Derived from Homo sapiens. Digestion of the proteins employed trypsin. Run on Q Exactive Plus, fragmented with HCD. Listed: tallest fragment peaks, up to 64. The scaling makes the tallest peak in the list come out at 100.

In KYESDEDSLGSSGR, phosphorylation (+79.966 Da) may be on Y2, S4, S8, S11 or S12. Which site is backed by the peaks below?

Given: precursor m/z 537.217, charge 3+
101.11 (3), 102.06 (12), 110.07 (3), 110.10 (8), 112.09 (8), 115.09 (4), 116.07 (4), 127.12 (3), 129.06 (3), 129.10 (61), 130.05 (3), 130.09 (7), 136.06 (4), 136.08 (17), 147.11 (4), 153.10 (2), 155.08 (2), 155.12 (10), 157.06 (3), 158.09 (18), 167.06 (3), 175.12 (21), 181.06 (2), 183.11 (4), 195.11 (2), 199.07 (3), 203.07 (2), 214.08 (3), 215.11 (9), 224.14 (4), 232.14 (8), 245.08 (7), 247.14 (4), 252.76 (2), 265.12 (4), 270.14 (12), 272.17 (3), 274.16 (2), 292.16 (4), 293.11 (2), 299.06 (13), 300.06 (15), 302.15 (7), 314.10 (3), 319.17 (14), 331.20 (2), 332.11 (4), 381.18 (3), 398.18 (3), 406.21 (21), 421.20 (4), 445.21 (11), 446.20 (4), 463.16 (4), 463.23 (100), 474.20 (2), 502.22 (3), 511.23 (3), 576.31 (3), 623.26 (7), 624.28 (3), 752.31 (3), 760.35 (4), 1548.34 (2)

The residue carrying it is S8: KYESDEDS[+79.9663]LGSSGR. Agreement with y4 at 406.21, y5 at 463.23 and y6 at 576.31 is found for S8 but not for S11. Supporting ion data: b5 at 623.26 and b6 at 752.31. Fit: S8, not S4. Agreement with y3 at 319.17, y4 at 406.21 and y5 at 463.23 is found for S8 but not for S12.

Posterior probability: 0.99
Identified fragments: 101.11 (a1); 102.06 (imm E); 112.09 (imm R-17); 136.08 (imm Y); 158.09 (y1-17); 175.12 (y1); 203.07 (int. SD); 215.11 (y2-17); 232.14 (y2); 245.08 (int. DE); 265.12 (int. YE-28); 274.16 (b2-18); 292.16 (b2); 293.11 (int. YE); 302.15 (y3-17); 314.10 (int. ESD-18); 319.17 (y3); 332.11 (int. ESD); 406.21 (y4); 421.20 (b3); 445.21 (y5-18); 446.20 (y5-17); 463.23 (y5); 576.31 (y6); 623.26 (b5); 752.31 (b6); 760.35 (y8-98)